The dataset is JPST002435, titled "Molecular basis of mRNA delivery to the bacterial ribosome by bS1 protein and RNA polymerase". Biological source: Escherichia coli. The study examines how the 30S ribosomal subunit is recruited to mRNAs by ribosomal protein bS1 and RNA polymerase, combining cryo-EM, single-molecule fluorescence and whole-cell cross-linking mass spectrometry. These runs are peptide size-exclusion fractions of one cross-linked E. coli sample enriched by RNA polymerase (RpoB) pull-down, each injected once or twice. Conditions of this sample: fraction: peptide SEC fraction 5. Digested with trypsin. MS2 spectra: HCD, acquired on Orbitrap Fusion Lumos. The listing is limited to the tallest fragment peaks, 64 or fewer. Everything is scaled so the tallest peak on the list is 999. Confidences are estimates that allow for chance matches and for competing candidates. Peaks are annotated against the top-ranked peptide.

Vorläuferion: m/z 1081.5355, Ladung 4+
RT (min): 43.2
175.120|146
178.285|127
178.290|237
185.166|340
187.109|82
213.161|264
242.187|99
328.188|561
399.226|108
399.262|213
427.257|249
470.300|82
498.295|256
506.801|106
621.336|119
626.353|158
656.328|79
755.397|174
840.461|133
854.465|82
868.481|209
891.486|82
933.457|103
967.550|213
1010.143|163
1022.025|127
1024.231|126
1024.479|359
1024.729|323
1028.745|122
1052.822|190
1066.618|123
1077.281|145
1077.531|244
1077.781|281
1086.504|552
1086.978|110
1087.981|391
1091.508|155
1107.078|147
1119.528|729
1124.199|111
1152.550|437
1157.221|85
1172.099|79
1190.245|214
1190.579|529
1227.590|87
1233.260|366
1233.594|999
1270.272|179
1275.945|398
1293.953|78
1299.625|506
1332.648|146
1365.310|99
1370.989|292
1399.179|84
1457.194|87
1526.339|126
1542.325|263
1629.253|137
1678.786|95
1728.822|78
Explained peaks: none made
Potential peptides: unknown
Precursor neutral mass: 4322.113 Da